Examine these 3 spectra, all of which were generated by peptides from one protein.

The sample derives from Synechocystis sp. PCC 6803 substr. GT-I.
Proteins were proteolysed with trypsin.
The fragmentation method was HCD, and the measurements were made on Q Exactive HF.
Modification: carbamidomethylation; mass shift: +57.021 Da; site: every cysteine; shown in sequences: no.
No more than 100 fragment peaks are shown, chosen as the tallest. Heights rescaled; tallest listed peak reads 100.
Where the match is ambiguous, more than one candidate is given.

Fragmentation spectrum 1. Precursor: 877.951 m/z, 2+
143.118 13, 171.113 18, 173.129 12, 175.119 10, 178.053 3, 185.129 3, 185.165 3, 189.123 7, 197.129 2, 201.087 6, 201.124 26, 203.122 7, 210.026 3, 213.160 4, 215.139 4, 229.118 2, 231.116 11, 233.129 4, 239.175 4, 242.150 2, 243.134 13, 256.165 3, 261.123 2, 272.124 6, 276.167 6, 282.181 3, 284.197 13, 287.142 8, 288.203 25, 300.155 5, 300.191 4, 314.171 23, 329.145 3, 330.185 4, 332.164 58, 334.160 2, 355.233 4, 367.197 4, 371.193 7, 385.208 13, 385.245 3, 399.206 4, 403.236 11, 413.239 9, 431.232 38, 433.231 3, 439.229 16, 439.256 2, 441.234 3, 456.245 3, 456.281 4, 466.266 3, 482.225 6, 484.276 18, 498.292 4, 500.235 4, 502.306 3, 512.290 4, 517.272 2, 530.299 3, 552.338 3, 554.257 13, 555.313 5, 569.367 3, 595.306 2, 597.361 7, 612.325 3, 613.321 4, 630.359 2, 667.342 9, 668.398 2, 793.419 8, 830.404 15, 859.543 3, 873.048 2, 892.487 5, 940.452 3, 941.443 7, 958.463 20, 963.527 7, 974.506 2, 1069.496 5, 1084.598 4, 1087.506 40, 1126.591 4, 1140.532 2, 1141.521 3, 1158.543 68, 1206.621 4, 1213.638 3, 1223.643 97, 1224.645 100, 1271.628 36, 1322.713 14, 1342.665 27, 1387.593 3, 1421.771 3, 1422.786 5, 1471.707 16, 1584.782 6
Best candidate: AVLEALAEQYLDYTR
P(correct): 99%
Peak annotations:
a2+: 143.118
b2+: 171.113
y1+: 175.119
ALA internal: 256.165
y2+: 276.167
b3+: 284.197
LEA internal: 314.171
AEQ internal: 329.145
EALA internal: 385.208
a4+: 385.245
b4+: 413.239
y3+: 439.229
a5+: 456.281
b5-H2O+: 466.266
b5+: 484.276
y4+: 554.257
a6+: 569.367
b6+: 597.361
y5+: 667.342
b7+: 668.398
y6+: 830.404
y7-H2O+: 940.452
y7-NH3+: 941.443
y7+: 958.463
y8-H2O+: 1069.496
y8+: 1087.506
y9-H2O+: 1140.532
y9-NH3+: 1141.521
y9+: 1158.543
y10+: 1271.628
y11+: 1342.665
y12+: 1471.707
y13+: 1584.782
Further peaks fit a co-eluting peptide: SIMVVPYAVYLNDIR/2 at m/z 876.97, with b2+ 201.124, y2+ 288.203, b3+ 332.164, b4+ 431.232, y4+ 517.272, b5+ 530.299, y5+ 630.359, y6+ 793.419, y7+ 892.487, y8+ 963.527, y9+ 1126.591, y10+ 1223.643, y11+ 1322.713, y12+ 1421.771

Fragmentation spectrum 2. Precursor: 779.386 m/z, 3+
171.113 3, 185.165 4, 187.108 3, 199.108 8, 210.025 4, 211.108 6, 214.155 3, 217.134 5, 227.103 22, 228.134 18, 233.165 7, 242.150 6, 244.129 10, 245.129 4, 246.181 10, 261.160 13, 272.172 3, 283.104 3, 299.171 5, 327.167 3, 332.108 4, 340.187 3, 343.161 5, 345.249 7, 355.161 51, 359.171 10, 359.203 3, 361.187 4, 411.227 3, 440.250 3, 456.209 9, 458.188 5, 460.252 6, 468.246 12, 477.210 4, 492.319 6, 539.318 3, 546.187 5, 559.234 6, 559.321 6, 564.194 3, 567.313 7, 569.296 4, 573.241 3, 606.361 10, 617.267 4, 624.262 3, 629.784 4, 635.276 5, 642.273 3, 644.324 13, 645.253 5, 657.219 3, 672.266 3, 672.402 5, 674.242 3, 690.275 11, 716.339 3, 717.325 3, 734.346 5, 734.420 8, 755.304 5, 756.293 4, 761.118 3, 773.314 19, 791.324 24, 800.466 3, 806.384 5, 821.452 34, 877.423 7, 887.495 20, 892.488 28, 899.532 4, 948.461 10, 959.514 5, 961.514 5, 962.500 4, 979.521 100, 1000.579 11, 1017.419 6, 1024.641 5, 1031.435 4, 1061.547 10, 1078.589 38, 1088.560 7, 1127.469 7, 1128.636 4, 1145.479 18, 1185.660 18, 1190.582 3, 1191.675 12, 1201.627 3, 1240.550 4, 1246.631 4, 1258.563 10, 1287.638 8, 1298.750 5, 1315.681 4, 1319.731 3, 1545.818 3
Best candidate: VQDDTMTPEQLVSASQNFVVK
P(correct): 99%
Peak annotations:
TP-CO internal: 171.113
VS internal: 187.108
TP internal: 199.108
b2-NH3+: 211.108
QL-CO internal: 214.155
PE internal: 227.103
b2+: 228.134
QL internal: 242.150
y2+: 246.181
DDT internal: 332.108
b3+: 343.161
y3+: 345.249
PEQ internal: 355.161
y6-NH3++: 359.203
NFV internal: 361.187
y7++: 411.227
TPEQ internal: 456.209
b4+: 458.188
PEQL internal: 468.246
SQNF internal: 477.210
y4+: 492.319
b5+: 559.234
PEQLV internal: 567.313
y5+: 606.361
b6-H2O+: 672.266
b6+: 690.275
y6+: 734.420
b7-H2O+: 773.314
b7+: 791.324
y7+: 821.452
y8+: 892.488
y9-H2O+: 961.514
y9-NH3+: 962.500
y9+: 979.521
b9+: 1017.419
y10+: 1078.589
b10-H2O+: 1127.469
b10+: 1145.479
y11+: 1191.675
b11-H2O+: 1240.550
b11+: 1258.563
y12+: 1319.731
y14+: 1545.818

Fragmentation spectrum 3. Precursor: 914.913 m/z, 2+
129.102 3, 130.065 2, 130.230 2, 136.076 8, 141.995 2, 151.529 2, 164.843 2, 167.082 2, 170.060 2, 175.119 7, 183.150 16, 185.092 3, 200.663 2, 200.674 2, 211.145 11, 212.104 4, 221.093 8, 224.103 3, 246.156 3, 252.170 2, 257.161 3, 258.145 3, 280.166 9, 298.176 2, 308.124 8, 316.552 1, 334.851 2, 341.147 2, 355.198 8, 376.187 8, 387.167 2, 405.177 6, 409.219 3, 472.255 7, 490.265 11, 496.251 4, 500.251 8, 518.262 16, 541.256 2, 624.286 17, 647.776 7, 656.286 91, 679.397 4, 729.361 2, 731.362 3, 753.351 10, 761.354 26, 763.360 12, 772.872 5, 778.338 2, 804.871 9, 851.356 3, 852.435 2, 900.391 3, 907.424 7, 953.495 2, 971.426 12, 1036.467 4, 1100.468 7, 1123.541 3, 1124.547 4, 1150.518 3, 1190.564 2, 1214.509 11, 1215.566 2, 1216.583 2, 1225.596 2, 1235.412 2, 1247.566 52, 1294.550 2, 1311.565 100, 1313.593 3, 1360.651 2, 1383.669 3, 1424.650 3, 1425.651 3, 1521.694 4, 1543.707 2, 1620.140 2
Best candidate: YGSPLPNEAM[+15.9949]QESYAR
P(correct): 99%
Peak annotations:
Imm-Y: 136.076
SP-H2O internal: 167.082
y1+: 175.119
PL-CO internal: 183.150
SP internal: 185.092
PL internal: 211.145
PN internal: 212.104
b2+: 221.093
y2+: 246.156
SPL-H2O internal: 280.166
SPL internal: 298.176
b3+: 308.124
PNE internal: 341.147
GSPL internal: 355.198
b4-H2O+: 387.167
b4+: 405.177
y3+: 409.219
a5+: 490.265
y4+: 496.251
b5-H2O+: 500.251
b5+: 518.262
y11-CH4SO++: 624.286
y11-NH3++: 647.776
y11++: 656.286
b7+: 729.361
y6+: 753.351
y13++: 761.354
y14-CH4SO++: 772.872
y14++: 804.871
y7+: 900.391
y8-CH4SO+: 907.424
y8+: 971.426
y9-CH4SO+: 1036.467
y9+: 1100.468
y10-CH4SO+: 1150.518
y10+: 1214.509
y11-CH4SO+: 1247.566
y11+: 1311.565
y12-CH4SO+: 1360.651
y12+: 1424.650
y12+ 13C: 1425.651
y13+: 1521.694

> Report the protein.
Exopolysaccharide export protein (epsB, P72877).

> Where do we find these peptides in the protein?
AVLEALAEQYLDYTR (169-183), YGSPLPNEAMQESYAR (511-526), VQDDTMTPEQLVSASQNFVVK (636-656).

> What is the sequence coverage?
The protein has 756 residues and they cover 52 of them (7%).